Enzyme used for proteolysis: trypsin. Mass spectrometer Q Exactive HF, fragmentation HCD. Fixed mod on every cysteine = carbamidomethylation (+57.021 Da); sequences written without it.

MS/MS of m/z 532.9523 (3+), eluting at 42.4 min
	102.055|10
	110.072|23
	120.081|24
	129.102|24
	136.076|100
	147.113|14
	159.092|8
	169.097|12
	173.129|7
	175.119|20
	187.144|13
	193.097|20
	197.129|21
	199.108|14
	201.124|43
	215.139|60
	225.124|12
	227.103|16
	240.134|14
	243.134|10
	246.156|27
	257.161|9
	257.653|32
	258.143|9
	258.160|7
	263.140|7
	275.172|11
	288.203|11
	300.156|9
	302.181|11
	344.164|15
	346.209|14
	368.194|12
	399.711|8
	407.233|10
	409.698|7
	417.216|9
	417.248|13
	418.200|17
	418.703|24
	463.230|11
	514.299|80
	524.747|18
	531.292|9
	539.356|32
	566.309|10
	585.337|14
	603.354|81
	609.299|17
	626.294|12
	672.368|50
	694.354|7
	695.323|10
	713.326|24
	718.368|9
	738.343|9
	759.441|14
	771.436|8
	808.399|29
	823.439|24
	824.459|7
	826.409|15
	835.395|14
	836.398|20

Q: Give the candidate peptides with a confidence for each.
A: DPLHYSIVSAPAAQK
Assignment confidence: very high, 99%

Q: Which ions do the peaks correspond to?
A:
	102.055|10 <?>
	110.072|23 <Imm-H>
	120.081|24 <?>
	129.102|24 <y1-H2O>
	136.076|100 <Imm-Y>
	147.113|14 <y1>
	159.092|8 <?>
	169.097|12 <?>
	173.129|7 <?>
	175.119|20 <?>
	187.144|13 <?>
	193.097|20 <?>
	197.129|21 <?>
	199.108|14 <?>
	201.124|43 <?>
	215.139|60 <?>
	225.124|12 <?>
	227.103|16 <?>
	240.134|14 <int APA>
	243.134|10 <?>
	246.156|27 <?>
	257.161|9 <y2-H2O>
	257.653|32 <y5++>
	258.143|9 <y2-NH3>
	258.160|7 <?>
	263.140|7 <?>
	275.172|11 <y2>
	288.203|11 <?>
	300.156|9 <?>
	302.181|11 <?>
	344.164|15 <?>
	346.209|14 <y3>
	368.194|12 <int PAAQ>
	399.711|8 <?>
	407.233|10 <?>
	409.698|7 <?>
	417.216|9 <?>
	417.248|13 <y4>
	418.200|17 <?>
	418.703|24 <?>
	463.230|11 <b4>
	514.299|80 <y5>
	524.747|18 <?>
	531.292|9 <?>
	539.356|32 <?>
	566.309|10 <?>
	585.337|14 <y6>
	603.354|81 <?>
	609.299|17 <?>
	626.294|12 <b5>
	672.368|50 <y7>
	694.354|7 <?>
	695.323|10 <?>
	713.326|24 <b6>
	718.368|9 <?>
	738.343|9 <?>
	759.441|14 <?>
	771.436|8 <y8>
	808.399|29 <b7-H2O>
	823.439|24 <?>
	824.459|7 <?>
	826.409|15 <b7>
	835.395|14 <?>
	836.398|20 <?>

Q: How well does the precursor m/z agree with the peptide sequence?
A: By calculation the m/z is 532.9509, which means an error of +2.7 ppm.